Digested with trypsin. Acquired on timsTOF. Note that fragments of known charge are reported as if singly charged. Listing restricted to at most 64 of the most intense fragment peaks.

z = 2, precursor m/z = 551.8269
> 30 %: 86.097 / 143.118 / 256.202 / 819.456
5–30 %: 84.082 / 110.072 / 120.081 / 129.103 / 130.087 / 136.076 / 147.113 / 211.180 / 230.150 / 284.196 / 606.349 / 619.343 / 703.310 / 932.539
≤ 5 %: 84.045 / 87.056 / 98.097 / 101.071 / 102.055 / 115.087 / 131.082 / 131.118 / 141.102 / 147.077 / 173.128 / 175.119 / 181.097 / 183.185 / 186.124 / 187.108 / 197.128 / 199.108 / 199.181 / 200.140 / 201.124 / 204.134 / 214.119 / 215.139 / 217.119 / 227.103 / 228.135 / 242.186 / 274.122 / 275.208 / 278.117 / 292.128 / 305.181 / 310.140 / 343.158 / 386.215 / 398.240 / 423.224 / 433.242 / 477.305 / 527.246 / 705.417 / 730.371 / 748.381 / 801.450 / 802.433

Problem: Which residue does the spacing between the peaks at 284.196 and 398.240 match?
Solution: The distance between the peaks is 114.044, which fits the residue mass of asparagine (N), 114.043.

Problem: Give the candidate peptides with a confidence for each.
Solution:
1) [+57.0215]-LINVETTKK (85%)

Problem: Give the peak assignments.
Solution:
y1: 147.113
y2: 275.208
y4: 477.305
y5: 606.349
y6: 705.417
y7: 819.456
y8: 932.539
b2: 284.196
b3: 398.240
y1-H2O: 129.103
y1-NH3: 130.087
y4-H2O 2+: 230.150
y7-H2O: 801.450
y7-NH3: 802.433
a1: 143.118
a2: 256.202
internal NV-CO: 186.124
internal IN-CO: 200.140
internal NV: 214.119
internal IN: 228.135
immonium E-H2O: 84.045
immonium K-NH3: 84.082
immonium L/I: 86.097
immonium N: 87.056
immonium E: 102.055

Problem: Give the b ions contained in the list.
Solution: b2 and b3.